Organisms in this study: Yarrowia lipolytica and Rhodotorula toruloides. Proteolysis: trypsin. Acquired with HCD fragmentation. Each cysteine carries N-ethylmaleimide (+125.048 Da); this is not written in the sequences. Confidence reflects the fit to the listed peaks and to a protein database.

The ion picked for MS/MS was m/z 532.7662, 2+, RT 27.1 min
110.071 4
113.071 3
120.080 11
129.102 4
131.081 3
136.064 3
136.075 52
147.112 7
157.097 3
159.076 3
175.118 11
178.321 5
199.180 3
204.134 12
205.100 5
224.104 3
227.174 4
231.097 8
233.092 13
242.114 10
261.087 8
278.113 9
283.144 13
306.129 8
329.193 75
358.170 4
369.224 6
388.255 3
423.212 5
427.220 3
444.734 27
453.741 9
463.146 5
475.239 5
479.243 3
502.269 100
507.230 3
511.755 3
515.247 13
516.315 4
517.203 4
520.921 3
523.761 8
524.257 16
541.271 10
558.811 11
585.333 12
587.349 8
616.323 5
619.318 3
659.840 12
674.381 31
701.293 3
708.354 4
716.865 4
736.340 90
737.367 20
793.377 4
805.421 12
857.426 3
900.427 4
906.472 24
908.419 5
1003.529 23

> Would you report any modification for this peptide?
No reportable modification.

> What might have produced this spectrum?
1. FYGRPDGPR	95%

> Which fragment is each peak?
Imm-F 120.080, Imm-Y 136.075, y1 175.118, a2 283.144, y3 329.193, b4-NH3 507.230, precursor-H2O^2 523.761, b4 524.257, y5 541.271, b6 736.340, y7-NH3 737.367, y8-NH3 900.427

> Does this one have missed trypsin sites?
There are none.

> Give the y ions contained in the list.
y1, y3 and y5.

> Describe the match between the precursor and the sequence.
Computed m/z 532.7672, giving -2.0 ppm error.